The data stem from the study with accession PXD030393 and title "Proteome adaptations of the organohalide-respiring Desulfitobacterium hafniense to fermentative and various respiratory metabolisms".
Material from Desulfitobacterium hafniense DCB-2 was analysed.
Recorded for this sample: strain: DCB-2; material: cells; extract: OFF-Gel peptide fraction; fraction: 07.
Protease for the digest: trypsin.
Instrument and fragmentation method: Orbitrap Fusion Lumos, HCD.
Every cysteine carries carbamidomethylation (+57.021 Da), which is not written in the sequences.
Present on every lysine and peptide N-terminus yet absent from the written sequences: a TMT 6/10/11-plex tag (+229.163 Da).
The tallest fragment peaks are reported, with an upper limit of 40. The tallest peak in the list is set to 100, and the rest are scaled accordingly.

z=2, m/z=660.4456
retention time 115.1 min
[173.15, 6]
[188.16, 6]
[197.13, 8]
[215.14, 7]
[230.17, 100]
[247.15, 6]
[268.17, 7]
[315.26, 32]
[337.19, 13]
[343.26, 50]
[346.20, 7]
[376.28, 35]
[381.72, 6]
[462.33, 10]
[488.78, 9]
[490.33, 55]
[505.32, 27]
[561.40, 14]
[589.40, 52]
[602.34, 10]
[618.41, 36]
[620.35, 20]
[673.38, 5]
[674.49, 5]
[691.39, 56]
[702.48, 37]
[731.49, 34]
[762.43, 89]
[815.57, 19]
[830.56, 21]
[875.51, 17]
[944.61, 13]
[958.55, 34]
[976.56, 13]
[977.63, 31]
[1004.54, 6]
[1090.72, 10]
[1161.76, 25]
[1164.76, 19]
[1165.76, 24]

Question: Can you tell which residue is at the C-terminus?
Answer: Lysine, i.e. K.

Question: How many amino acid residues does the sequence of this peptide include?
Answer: The peptide has 7 residues.

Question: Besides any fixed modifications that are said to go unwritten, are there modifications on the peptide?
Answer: No modifications to list.

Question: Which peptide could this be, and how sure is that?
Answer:
* LFVILEK, probability 0.99

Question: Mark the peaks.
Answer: tag ion at 230.17; internal FV at 247.15; a_1 at 315.26; b_1 at 343.26; y_1 at 376.28; a_2 at 462.33; b_2 at 490.33; y_2 at 505.32; a_3 at 561.40; b_3 at 589.40; y_3 at 618.41; a_4 at 674.49; b_4 at 702.48; y_4 at 731.49; b_5 at 815.57; y_5 at 830.56; b_6 at 944.61; y_6 at 977.63

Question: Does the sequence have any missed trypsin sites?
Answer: No missed sites.

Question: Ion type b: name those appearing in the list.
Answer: b1, b2, b3, b4, b5 and b6.